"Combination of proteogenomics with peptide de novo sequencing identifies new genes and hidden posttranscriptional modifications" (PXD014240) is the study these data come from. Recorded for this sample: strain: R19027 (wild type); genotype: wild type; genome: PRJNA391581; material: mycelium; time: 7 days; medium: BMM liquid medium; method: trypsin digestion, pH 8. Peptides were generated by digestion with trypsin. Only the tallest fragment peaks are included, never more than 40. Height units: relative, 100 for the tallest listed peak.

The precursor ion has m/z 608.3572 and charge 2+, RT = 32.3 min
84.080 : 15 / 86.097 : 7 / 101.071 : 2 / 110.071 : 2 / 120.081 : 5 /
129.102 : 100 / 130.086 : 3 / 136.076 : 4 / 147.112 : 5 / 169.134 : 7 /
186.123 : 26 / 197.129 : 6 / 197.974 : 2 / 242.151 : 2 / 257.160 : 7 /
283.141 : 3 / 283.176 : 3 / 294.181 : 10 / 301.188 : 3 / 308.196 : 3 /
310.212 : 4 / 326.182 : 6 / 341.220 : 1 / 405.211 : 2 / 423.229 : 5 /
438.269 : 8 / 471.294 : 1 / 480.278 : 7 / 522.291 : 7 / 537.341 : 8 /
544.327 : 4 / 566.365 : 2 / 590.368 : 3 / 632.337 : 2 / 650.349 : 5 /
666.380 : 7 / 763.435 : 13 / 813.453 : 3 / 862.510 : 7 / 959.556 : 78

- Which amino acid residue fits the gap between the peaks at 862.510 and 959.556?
  For a gap of 97.046, the match is proline (P), with residue mass 97.053.

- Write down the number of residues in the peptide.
  11 amino acid residues.

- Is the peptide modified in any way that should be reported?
  Modifications to report: none.

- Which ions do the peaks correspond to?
  84.08 = imm(K-17), 86.10 = imm(L/I), 101.07 = a2, 120.08 = imm(F), 129.10 = y1-18, 130.09 = y1-17, 147.11 = y1, 169.13 = internal PV-28, 186.12 = internal GK, 197.13 = internal PV, 242.15 = internal IQ, 257.16 = b3, 283.18 = internal GKP, 294.18 = y2, 310.21 = internal PVI, 341.22 = internal VIQ, 405.21 = y3-18, 438.27 = internal PVIQ, 480.28 = y8^2+, 522.29 = y4, 537.34 = internal PVIQV, 544.33 = y9^2+, 566.37 = b6, 632.34 = y5-18, 650.35 = y5, 666.38 = internal PVIQVE, 763.44 = y6, 862.51 = y7, 959.56 = y8

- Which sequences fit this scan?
  AGKPVIQVEFK
Match confidence: near certain

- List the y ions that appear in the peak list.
  y1, y2, y4, y5, y6, y7, y8 and y9.

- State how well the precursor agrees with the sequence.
  Compared with the calculated m/z (608.3584), the error amounts to -2.0 ppm.

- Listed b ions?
  b3 and b6.